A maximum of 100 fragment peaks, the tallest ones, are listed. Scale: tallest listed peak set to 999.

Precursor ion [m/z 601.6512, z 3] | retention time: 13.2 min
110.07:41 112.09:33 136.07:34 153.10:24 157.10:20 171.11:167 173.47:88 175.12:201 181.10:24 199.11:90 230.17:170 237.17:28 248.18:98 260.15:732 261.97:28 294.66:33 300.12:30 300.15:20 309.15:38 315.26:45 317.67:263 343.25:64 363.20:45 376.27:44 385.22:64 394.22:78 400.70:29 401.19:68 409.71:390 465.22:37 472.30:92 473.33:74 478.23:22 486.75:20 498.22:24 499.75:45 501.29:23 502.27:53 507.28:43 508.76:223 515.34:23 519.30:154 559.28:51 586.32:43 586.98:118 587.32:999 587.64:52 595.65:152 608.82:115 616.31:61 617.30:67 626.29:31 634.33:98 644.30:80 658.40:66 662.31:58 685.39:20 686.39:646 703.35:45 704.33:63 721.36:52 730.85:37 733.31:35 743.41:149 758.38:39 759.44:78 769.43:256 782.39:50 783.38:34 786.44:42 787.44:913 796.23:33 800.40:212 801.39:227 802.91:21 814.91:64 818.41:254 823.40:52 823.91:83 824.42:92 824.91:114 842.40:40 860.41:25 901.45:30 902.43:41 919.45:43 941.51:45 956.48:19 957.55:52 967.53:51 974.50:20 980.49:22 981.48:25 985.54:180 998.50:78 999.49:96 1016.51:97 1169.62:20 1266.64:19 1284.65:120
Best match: (tmt)-IEDVTPTPSDSTRR (99%)
Chemical formula: C72[13C]4H128N21[15N]O28 | Precursor mass error: -3.1 ppm | Explained intensity: 80% | Bonds covered: 11 of 13 | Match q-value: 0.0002 | Protein match: 40S ribosomal protein S14-like protein (CTHT_0071230, G0SFL1) | Protein positions: 128-141 | Taxon: Chaetomium thermophilum | Measured neutral mass: 1801.932 Da | Order not shown by the fragments: S11-R13
Fragment assignments:
immonium R-NH3: 112.09
internal TP-CO: 171.11
y1: 175.12
internal TP-H2O: 181.10
internal TP: 199.11
tag ion: 230.17
y4 2+: 260.15
internal PSD: 300.12
y5-NH3 2+: 309.15
a1: 315.26
y5 2+: 317.67
b1: 343.25
y7-H2O 2+: 400.70
y7-NH3 2+: 401.19
y7 2+: 409.71
b2: 472.30
internal PTPSD: 498.22
y9-H2O 2+: 499.75
y4-H2O: 501.29
y4-NH3: 502.27
y9 2+: 508.76
y4: 519.30
y10 2+: 559.28
b3: 587.32
precursor-H2O 3+: 595.65
y11 2+: 608.82
y5-H2O: 616.31
y5-NH3: 617.30
y5: 634.33
internal PSDSTR: 644.30
a4: 658.40
b4: 686.39
y6-H2O: 703.35
y6-NH3: 704.33
y6: 721.36
y13 2+: 730.85
a5: 759.44
b5-H2O: 769.43
b5: 787.44
y7-H2O: 800.40
y7-NH3: 801.39
b13 2+: 814.91
y7: 818.41
y8-H2O: 901.45
y8-NH3: 902.43
y8: 919.45
a7: 957.55
b7-H2O: 967.53
b7: 985.54
y9-H2O: 998.50
y9-NH3: 999.49
y9: 1016.51
b9: 1169.62
b10-H2O: 1266.64
b10: 1284.65

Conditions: Organism: Thermochaetoides thermophila. The sample: strain: CGMCC 3.17990; material: mycelium; medium: CCM medium; time: 3 days growth; temperature: 30, 50 and 55 °C mixed in one TMT set; fraction: 10. enzyme=trypsin. Measured on Q Exactive Plus (HCD).